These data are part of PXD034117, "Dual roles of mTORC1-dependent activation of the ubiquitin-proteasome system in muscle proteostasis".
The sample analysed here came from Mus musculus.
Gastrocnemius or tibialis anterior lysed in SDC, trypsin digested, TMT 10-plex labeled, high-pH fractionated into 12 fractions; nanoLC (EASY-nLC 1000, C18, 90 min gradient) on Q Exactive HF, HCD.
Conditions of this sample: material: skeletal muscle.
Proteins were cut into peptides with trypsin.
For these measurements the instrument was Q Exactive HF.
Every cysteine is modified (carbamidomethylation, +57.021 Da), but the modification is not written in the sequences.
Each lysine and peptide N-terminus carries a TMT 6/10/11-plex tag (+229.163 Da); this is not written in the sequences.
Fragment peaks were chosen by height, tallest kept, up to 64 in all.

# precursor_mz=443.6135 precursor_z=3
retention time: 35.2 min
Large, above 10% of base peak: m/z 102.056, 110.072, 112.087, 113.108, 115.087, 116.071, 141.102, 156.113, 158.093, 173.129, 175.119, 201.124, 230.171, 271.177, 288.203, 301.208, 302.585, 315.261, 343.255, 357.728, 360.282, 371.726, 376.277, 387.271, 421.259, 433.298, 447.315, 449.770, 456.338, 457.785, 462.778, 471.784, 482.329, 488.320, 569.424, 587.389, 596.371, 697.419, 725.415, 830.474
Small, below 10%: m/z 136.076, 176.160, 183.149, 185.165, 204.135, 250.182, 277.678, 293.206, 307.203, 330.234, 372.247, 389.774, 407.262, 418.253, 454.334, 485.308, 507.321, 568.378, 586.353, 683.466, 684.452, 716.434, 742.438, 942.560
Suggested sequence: LRNEVTVLR
Estimated confidence: 0.99
Other candidates: none in contention
Bonds covered: 8 of 8; Protein match: CAP-Gly domain-containing linker protein 1 (Clip1, Q922J3); Residues the ladder does not order: none
Ions assigned:
102.06: E immonium
112.09: R-NH3 immonium
158.09: y1-NH3
173.13: internal VT-CO
175.12: y1
201.12: internal VT
230.17: whole tag
250.18: b2 2+
271.18: y2-NH3
288.20: y2
307.20: b3 2+
315.26: a1
343.26: b1
371.73: b4 2+
387.27: y3
421.26: b5 2+
462.78: b6-H2O 2+
471.78: b6 2+
482.33: b2-NH3
488.32: y4
587.39: y5
596.37: b3-NH3
716.43: y6
725.42: b4-NH3
742.44: b4
830.47: y7
942.56: b6